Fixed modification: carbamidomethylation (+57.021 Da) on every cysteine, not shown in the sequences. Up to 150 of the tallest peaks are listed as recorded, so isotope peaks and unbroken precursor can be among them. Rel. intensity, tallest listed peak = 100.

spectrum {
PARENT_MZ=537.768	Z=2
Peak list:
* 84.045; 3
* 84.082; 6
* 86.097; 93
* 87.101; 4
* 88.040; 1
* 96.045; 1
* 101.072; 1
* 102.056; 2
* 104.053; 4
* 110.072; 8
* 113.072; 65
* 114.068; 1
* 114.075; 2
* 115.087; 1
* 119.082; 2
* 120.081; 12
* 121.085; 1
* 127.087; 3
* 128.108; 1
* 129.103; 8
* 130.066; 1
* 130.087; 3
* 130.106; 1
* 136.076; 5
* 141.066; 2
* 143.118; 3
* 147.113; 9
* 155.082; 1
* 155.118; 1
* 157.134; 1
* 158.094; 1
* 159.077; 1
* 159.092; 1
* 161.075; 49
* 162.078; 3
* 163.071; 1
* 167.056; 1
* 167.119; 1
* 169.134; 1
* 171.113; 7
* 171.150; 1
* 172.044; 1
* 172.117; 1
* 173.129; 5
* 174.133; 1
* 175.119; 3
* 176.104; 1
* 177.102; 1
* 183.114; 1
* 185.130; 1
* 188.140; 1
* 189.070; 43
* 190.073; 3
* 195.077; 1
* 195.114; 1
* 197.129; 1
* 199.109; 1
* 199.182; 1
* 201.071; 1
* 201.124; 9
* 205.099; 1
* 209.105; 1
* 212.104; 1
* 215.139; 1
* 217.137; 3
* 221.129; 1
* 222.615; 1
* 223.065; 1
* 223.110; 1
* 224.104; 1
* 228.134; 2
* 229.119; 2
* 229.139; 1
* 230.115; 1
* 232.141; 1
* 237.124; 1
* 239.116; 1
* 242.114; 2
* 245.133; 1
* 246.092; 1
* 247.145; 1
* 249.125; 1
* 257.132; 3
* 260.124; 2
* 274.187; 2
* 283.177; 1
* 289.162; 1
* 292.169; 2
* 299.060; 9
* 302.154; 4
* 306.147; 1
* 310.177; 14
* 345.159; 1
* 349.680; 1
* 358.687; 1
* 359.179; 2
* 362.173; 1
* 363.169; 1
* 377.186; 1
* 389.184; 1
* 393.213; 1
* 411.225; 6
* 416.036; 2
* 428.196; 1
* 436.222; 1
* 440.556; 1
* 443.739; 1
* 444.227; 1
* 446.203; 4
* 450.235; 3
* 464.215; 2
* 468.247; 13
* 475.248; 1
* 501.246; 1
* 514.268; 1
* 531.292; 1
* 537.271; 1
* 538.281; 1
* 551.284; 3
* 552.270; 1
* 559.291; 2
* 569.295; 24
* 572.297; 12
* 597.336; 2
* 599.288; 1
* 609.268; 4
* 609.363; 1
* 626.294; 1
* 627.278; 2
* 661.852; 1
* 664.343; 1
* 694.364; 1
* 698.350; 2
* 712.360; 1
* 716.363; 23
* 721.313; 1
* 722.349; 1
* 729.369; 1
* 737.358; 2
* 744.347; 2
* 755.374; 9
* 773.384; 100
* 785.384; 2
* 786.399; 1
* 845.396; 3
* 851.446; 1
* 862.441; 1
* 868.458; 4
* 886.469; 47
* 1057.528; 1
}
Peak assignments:
m/z 773.384: y7
m/z 86.097: L/I immonium
m/z 161.075: a2
m/z 886.469: y8
m/z 189.070: b2
m/z 569.295: y5
m/z 716.363: y6
m/z 310.177: y2
m/z 468.247: y4
m/z 120.081: F immonium
m/z 147.113: y1
m/z 755.374: y7-18
m/z 129.103: y1-18
m/z 171.113: LG internal
m/z 411.225: y3
m/z 84.082: K-17 immonium
m/z 136.076: Y immonium
m/z 868.458: y8-18
m/z 104.053: M immonium
m/z 302.154: b3
m/z 87.101: L/I immonium 13C
m/z 217.137: ML-28 internal
m/z 130.087: y1-17
m/z 143.118: LG-28 internal
m/z 162.078: a2 13C
m/z 450.235: y4-18
m/z 190.073: b2 13C
m/z 551.284: y5-18
m/z 260.124: TGT internal
m/z 698.350: y6-18
m/z 292.169: y2-18
m/z 359.179: b4
m/z 141.066: TG-18 internal
m/z 242.114: TGT-18 internal
m/z 358.687: y6^2
m/z 443.739: y8^2
m/z 172.117: LG internal 13C
m/z 249.125: FT internal
m/z 306.147: GFT internal
m/z 221.129: FT-28 internal
m/z 552.270: y5-17
m/z 393.213: y3-18
m/z 205.099: GF internal
m/z 121.085: F immonium 13C
m/z 245.133: ML internal
m/z 363.169: GFTG internal
m/z 349.680: y6-18^2
m/z 159.077: TG internal
m/z 177.102: GF-28 internal
m/z 130.106: y1-18 13C
Rank 1: GMLGFTGTYK
How sure: 99%
Other contenders: none
Modifications: none
Theoretical neutral mass: 1073.5216 Da
Intensity explained: 71%
Backbone bonds with an ion: 8 of 9
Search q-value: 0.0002
Species: Enterobacter cloacae
Order not fixed by the main ion series: G1-M2

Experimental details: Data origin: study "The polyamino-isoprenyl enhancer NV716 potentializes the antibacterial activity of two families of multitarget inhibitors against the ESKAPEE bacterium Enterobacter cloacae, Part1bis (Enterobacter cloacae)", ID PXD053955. The sample originates from Enterobacter cloacae. Recorded for this sample: strain: ATCC 23355; material: cell lysate; extract: streptavidin enrichment of click-labelled proteins. Protein digestion was performed with trypsin. The mass spectrometer was Q Exactive Plus. These are deconvoluted peaks, so an ion of higher charge, the precursor included, can appear at its 1+ m/z.